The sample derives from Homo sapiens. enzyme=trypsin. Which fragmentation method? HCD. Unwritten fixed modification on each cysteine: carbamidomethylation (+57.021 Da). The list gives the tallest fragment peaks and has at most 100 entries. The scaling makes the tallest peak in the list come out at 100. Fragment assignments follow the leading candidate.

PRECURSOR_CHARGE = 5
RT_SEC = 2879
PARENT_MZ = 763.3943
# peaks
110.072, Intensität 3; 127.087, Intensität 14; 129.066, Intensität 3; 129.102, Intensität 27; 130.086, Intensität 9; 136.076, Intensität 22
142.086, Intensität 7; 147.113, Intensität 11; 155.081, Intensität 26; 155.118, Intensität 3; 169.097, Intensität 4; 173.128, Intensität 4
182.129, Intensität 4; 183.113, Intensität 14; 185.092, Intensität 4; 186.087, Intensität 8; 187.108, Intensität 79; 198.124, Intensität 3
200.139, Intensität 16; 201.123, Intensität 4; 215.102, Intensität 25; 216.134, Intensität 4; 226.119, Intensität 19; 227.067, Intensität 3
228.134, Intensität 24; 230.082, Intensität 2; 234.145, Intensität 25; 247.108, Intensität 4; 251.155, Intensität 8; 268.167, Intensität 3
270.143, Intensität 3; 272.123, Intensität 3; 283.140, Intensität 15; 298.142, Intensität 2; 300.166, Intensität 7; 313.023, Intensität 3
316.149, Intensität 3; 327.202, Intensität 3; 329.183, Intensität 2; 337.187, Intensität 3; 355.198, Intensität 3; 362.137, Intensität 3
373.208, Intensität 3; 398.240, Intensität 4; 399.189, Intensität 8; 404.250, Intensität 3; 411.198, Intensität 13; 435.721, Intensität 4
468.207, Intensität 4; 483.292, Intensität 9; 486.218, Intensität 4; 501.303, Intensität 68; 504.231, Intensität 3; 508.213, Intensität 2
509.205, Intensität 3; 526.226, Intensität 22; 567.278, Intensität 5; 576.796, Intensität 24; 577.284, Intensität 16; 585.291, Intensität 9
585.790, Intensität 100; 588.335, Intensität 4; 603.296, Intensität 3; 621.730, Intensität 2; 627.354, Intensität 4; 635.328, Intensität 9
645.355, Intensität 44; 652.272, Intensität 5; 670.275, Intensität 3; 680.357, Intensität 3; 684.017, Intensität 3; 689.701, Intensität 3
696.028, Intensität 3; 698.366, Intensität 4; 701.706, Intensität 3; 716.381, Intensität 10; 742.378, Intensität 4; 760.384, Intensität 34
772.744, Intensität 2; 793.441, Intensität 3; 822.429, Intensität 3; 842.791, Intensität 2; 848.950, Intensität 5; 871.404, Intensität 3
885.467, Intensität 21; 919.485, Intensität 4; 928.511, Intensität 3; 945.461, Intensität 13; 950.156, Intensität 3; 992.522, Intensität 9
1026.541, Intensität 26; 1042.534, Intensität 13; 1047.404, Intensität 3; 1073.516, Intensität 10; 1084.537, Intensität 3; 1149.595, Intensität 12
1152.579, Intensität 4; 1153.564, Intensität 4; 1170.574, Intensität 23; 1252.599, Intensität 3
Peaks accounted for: imm H = 110.07; int(PG-CO) = 127.09; int(GA) = 129.07; y1-H2O = 129.10; y1-NH3 = 130.09; imm Y = 136.08; y1 = 147.11; int(PG) = 155.08; int(VT-CO) = 173.13; int(VT-H2O) = 183.11; int(SP) = 185.09; int(GQ) = 186.09; a2 = 187.11; int(KA) = 200.14; int(VT) = 201.12; b2 = 215.10; y2-H2O = 216.13; int(PGA) = 226.12; int(VQ) = 228.13; y2 = 234.15; y5++ = 251.16; int(PGL) = 268.17; int(PGAG) = 283.14; b3-H2O = 298.14; b3 = 316.15; int(IVN) = 327.20; int(TVQ) = 329.18; int(SPGL) = 355.20; b4-H2O = 399.19; y4 = 404.25; int(PGAGQ) = 411.20; y9-H2O++ = 435.72; y5-H2O = 483.29; b5-H2O = 486.22; y5 = 501.30; b5 = 504.23; int(PGAGQD) = 526.23; b6-H2O = 585.29; y13++ = 585.79; y6 = 588.34; b6 = 603.30; y14++ = 635.33; y7 = 645.36; b7-H2O = 698.37; b7 = 716.38; y8-H2O = 742.38; y8 = 760.38; y10 = 945.46; b19++ = 1026.54; y12 = 1073.52; b21-H2O++ = 1149.60; y13 = 1170.57
ID: DVTTSVLIVNNKAHMVTLDYTVQVPGAGQDGSPGLSK with an M+1 precursor
How sure: tentative
Other candidates: DVTTSVLIVNNKAHMVTLDYTVQ(deam)VPGAGQDGSPGLSK [doubtful]